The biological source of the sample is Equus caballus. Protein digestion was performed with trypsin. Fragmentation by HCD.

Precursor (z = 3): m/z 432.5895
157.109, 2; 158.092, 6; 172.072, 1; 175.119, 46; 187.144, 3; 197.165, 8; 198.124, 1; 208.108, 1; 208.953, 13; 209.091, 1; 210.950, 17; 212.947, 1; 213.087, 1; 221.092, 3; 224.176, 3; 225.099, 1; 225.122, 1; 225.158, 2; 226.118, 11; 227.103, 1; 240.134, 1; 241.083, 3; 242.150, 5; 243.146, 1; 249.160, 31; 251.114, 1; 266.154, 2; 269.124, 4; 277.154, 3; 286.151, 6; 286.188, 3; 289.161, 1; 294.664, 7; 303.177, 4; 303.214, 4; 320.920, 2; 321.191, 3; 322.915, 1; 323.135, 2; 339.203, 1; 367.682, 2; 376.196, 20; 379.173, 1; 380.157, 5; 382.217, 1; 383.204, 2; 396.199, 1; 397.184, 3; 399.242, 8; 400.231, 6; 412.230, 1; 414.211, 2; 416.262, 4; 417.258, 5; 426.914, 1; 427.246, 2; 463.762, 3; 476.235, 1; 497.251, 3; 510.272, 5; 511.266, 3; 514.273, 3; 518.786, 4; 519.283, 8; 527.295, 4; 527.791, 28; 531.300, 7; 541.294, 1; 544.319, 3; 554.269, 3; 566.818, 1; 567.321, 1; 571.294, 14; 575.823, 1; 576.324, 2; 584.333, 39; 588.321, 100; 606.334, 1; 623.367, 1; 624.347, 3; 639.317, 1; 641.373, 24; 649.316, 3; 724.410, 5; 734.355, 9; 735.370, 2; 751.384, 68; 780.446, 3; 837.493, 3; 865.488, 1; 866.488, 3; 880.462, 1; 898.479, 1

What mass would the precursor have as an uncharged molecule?
Using (m/z − 1.00728) × 3, the mass is 1294.747 Da.

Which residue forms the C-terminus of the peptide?
That is arginine (R).

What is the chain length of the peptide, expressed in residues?
10 amino acid residues.

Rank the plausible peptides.
KLQERPQIQR - 99%

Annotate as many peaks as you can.
y1-18 = 157.109; y1-17 = 158.092; y1 = 175.119; b2-18 = 224.176; b2-17 = 225.158; y2-17 = 286.151; y2 = 303.177; y5^2+ = 321.191; PQI internal = 339.203; RPQ internal = 382.217; ERP internal = 383.204; QER-18 internal = 396.199; y6^2+ = 399.242; QER internal = 414.211; y3 = 416.262; prec-17^3+ = 426.914; y7^2+ = 463.762; QERP internal = 511.266; y8-18^2+ = 518.786; y8-17^2+ = 519.283; y4-17 = 527.295; y8^2+ = 527.791; y4 = 544.319; y9-17^2+ = 575.823; y9^2+ = 584.333; y5-17 = 624.347; y5 = 641.373; y6-17 = 780.446

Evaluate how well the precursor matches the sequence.
By calculation the m/z is 432.5896, which means an error of -0.2 ppm.